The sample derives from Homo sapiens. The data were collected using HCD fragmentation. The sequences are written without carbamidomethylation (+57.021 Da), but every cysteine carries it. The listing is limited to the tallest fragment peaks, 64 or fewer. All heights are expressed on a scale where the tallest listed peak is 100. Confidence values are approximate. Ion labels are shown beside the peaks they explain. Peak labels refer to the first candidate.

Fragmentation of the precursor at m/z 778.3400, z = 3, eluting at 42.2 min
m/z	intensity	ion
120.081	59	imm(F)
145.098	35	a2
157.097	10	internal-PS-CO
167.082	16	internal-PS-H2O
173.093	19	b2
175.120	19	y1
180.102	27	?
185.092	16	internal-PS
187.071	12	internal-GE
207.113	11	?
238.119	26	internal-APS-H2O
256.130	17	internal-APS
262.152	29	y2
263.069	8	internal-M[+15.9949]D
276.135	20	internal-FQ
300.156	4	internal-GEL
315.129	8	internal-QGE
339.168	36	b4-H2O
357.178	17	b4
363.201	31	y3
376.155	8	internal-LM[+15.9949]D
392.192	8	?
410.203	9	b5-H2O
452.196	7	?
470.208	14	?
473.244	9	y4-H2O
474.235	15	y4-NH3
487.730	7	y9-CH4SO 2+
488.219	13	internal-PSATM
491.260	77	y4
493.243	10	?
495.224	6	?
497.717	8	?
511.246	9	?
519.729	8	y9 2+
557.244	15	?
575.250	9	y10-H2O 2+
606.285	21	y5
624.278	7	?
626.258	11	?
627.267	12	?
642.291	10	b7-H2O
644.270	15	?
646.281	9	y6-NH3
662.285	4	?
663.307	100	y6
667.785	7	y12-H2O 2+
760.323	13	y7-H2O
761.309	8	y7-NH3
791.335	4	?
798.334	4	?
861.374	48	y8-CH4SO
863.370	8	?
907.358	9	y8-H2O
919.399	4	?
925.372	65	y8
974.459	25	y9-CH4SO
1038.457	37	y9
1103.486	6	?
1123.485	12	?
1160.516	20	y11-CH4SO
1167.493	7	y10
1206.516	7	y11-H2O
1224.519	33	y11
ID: TAPSATMSSFQGELM[+15.9949]DGDQTSR (99%)
PTMs: oxidation on M15
Monoisotopic mass: 2331.9947 Da
Matched intensity: 83%
Bond coverage: 12 of 21
From protein: E3 ubiquitin-protein ligase RNF34 (RNF34, Q969K3)
Taxon: Homo sapiens
Stretches of unproven order: T1-A2, P3-S4, A5-Q11, M15-D16